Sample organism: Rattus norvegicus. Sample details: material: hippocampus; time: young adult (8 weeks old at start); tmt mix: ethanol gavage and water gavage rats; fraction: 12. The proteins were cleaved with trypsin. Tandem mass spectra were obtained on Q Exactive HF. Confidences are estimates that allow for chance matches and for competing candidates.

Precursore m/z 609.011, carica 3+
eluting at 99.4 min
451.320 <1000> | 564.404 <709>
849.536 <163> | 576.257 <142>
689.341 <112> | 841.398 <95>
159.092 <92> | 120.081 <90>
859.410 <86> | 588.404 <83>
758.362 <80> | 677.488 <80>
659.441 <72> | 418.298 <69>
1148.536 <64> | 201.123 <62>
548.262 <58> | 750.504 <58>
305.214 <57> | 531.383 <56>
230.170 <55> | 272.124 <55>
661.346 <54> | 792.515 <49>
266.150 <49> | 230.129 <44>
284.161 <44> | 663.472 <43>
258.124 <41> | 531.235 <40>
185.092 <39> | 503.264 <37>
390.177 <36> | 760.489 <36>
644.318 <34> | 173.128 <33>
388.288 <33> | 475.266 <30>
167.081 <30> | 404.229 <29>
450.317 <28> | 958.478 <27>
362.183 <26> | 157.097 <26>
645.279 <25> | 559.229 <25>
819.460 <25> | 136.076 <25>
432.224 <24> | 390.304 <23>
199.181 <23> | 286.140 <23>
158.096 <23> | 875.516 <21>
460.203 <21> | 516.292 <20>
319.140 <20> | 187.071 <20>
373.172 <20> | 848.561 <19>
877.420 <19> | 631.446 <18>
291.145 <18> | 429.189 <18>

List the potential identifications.
WAGGGFLSTVGDLLK[+304.2071], probability 0.99

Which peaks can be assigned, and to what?
120.081 → Imm-F
157.097 → internal-VG
159.092 → Imm-W
173.128 → internal-LS-28
201.123 → internal-LS
230.129 → a2
258.124 → b2
272.124 → internal-VGD
286.140 → internal-GDL
305.214 → whole tag
319.140 → internal-GGGF
373.172 → internal-TVGD
429.189 → b5
451.320 → y1
548.262 → a6
564.404 → y2
576.257 → b6
661.346 → a7
677.488 → y3
689.341 → b7
758.362 → b8-18
792.515 → y4
849.536 → y5
859.410 → b9-18
877.420 → b9
958.478 → b10-18
1148.536 → b12